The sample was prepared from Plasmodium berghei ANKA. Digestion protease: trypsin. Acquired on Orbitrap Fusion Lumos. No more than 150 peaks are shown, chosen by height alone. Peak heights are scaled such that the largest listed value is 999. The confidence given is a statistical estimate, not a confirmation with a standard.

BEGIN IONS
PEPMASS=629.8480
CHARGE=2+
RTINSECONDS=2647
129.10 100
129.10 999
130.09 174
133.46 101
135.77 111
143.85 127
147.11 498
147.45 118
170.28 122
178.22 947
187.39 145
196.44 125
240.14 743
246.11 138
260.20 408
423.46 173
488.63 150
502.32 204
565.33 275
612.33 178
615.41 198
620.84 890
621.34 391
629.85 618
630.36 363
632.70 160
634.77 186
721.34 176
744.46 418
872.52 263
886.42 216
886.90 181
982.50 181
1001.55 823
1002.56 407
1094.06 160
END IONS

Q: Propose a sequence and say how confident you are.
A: EKEQELEILK
Confidence: 0.99

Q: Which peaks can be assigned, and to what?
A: y1-H2O at 129.10; precursor-H2O 2+ at 620.84; y8 at 1001.55; b2-H2O at 240.14; precursor 2+ at 629.85; y1 at 147.11; y6 at 744.46; y2 at 260.20; y8 isotope at 1002.56; precursor-H2O 2+ isotope at 621.34; precursor 2+ isotope at 630.36; y9 2+ at 565.33; y7 at 872.52; b7 at 886.42; y4 at 502.32; y5 at 615.41; y1-NH3 at 130.09

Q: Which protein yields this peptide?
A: DNA topoisomerase 2 (PBANKA_1011400, A0A509AJ99), residues 1175 to 1184.